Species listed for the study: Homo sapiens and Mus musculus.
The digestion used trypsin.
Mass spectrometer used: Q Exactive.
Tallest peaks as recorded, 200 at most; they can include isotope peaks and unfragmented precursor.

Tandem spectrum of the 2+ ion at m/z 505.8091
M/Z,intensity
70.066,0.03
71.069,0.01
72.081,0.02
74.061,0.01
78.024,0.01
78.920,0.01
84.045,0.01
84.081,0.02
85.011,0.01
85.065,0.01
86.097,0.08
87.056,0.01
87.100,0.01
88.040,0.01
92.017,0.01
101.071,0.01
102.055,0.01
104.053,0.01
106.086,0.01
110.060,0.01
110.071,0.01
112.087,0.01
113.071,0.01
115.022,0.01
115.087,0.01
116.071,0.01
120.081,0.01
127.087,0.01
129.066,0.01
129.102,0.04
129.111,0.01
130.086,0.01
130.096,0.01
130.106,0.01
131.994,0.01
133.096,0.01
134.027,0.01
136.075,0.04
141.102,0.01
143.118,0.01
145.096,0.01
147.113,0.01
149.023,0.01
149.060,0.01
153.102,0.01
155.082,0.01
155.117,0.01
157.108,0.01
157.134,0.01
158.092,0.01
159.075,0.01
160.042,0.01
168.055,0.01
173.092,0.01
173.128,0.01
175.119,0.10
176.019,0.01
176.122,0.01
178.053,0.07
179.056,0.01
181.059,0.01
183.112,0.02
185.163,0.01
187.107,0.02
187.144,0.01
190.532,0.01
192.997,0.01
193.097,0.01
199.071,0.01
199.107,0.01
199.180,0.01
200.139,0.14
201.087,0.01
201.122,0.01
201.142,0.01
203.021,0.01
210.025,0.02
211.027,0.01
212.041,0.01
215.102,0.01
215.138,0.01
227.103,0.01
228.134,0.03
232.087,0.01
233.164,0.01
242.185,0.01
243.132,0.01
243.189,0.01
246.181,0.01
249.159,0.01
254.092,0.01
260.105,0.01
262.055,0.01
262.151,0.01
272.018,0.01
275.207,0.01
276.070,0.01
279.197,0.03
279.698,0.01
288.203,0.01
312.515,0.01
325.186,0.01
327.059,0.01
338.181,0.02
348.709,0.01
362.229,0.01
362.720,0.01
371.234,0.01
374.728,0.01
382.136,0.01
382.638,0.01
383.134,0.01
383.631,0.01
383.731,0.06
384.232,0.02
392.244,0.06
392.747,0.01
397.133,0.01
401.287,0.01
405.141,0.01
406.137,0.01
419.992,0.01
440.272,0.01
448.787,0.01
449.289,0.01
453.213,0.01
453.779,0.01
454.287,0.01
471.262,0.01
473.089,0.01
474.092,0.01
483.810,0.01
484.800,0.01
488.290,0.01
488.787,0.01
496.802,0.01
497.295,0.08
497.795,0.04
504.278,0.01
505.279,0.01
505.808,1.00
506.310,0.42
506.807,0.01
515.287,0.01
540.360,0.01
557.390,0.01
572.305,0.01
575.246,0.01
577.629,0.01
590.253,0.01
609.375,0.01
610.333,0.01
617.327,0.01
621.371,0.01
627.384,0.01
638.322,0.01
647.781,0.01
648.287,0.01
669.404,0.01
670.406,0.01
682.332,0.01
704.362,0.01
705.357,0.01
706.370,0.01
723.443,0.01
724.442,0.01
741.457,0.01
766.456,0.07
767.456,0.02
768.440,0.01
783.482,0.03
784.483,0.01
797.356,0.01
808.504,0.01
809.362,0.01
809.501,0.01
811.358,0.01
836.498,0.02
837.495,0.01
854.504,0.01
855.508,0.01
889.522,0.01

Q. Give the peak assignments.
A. 175.119 is y1+, 288.203 is y2+, 401.287 is y3+, 557.390 is y4+, 279.197 is y4++, 783.482 is y6+, 392.244 is y6++, 448.787 is y7++, 228.134 is b2+, 325.186 is b3+, 610.333 is b5+, 836.498 is b7+, 157.108 is y1-H2O+, 158.092 is y1-NH3+, 540.360 is y4-NH3+, 669.404 is y5-NH3+, 766.456 is y6-NH3+, 383.731 is y6-NH3++, 440.272 is y7-NH3++, 87.056 is a1+, 200.139 is a2+, 808.504 is a7+, 496.802 is precursor-H2O++, 497.295 is precursor-NH3++, 505.808 is precursor++, 199.107 is int. PE-CO, 227.103 is int. PE, 609.375 is int. PERLL, 70.066 is immonium P, 84.045 is immonium E-H2O, 86.097 is immonium L/I, 102.055 is immonium E, 112.087 is immonium R-NH3, 71.069 is immonium P 13C, 87.100 is immonium L/I 13C, 176.122 is y1+ 13C, 201.142 is a2+ 13C, 279.698 is y4++ 13C, 384.232 is y6-NH3++ 13C, 392.747 is y6++ 13C, 449.289 is y7++ 13C, 497.795 is precursor-NH3++ 13C, 506.310 is precursor++ 13C, 506.807 is precursor++ 13C2, 670.406 is y5-NH3+ 13C, 767.456 is y6-NH3+ 13C, 784.483 is y6+ 13C, 809.501 is a7+ 13C, 837.495 is b7+ 13C

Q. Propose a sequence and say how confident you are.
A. {"NLPERLLR": "99%"}